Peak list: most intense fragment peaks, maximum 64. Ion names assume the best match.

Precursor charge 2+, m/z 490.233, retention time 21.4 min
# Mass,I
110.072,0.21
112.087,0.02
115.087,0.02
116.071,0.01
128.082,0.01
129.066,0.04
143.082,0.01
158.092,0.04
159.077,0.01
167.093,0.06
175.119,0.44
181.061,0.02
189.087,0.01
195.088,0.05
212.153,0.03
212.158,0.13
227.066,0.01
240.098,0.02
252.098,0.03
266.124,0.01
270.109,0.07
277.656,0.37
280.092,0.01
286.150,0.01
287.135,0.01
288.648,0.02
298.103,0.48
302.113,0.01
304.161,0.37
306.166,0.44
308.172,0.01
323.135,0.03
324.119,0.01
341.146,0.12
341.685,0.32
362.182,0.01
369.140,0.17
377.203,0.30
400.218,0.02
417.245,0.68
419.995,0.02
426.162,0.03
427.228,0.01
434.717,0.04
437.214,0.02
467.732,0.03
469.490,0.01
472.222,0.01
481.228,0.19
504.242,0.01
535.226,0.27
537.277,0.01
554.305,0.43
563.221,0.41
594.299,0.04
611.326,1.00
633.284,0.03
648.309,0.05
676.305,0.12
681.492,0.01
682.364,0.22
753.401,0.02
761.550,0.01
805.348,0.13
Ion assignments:
  175.119 y1
  304.161 y2
  417.245 y3
  554.305 y4
  277.656 y4++
  611.326 y5
  306.166 y5++
  682.364 y6
  341.685 y6++
  753.401 y7
  377.203 y7++
  434.717 y8++
  227.066 b2
  298.103 b3
  369.140 b4
  426.162 b5
  563.221 b6
  676.305 b7
  805.348 b8
  158.092 y1-NH3
  286.150 y2-H2O
  287.135 y2-NH3
  400.218 y3-NH3
  537.277 y4-NH3
  594.299 y5-NH3
  280.092 b3-H2O
  270.109 a3
  341.146 a4
  535.226 a6
  648.309 a7
  481.228 p-H2O++
  115.087 internal AA-CO
  129.066 internal AG
  143.082 internal AA
  167.093 internal GH-CO
  195.088 internal GH
  266.124 internal AGH
  308.172 internal GHI
  437.214 internal GHIE
  110.072 imm H
  112.087 imm R-NH3
Rank 1: [Gln->pyro-Glu]-QDAAGHIER
Confidence: 99%
Elemental formula: C40H62N14O15
Backbone bonds with an ion: 8 of 8
From protein: Zinc finger protein 106 (ZNF106, Q9H2Y7)
Position in protein: 1865-1873
Neutral mass: 978.451 Da
Order not fixed by the main ion series: none

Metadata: The specimen is from Homo sapiens. Experimental condition: strain: U2OS; material: cells; method: Q Exactive HF; fraction: F0. Digested with trypsin. Ion dissociation was performed by HCD.